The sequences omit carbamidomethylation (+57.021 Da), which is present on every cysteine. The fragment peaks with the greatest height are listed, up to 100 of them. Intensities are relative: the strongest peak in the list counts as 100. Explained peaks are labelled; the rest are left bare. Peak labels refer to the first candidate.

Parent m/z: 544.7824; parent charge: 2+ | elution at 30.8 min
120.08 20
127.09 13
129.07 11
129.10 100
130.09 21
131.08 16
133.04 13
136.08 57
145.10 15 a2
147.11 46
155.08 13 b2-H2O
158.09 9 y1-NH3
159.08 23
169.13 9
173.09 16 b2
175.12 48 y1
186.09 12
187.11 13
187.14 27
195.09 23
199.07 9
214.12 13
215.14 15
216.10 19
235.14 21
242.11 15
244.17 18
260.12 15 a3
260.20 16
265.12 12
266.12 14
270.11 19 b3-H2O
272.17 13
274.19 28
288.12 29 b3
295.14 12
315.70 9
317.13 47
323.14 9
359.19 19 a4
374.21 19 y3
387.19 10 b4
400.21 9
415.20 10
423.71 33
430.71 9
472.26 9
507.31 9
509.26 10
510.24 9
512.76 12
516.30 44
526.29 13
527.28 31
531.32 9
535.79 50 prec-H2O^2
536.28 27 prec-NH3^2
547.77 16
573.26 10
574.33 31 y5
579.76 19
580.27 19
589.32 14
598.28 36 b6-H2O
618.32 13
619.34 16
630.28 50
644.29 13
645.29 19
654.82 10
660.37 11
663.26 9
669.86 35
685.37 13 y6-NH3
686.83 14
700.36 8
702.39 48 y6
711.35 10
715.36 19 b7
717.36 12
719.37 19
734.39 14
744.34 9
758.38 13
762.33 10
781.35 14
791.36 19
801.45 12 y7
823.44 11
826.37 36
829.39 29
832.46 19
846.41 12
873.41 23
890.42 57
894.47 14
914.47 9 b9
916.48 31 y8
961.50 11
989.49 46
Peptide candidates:
#1 ATDVQTVAQR: 0.90
Modifications: none
Chemical formula: C44H77N15O17
Monoisotopic mass: 1087.5622 Da
Mass error: -11.0 ppm
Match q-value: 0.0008

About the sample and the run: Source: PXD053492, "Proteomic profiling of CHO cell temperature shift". The sample was taken from Cricetulus griseus. Experimental condition: strain: CHO-K1 (monoclonal antibody producing); material: cells; medium: SFM-II; treatment: temperature shift to 31 °C. Protease for the digest: trypsin. Peptides were fragmented with HCD and the spectra were recorded on Orbitrap Eclipse.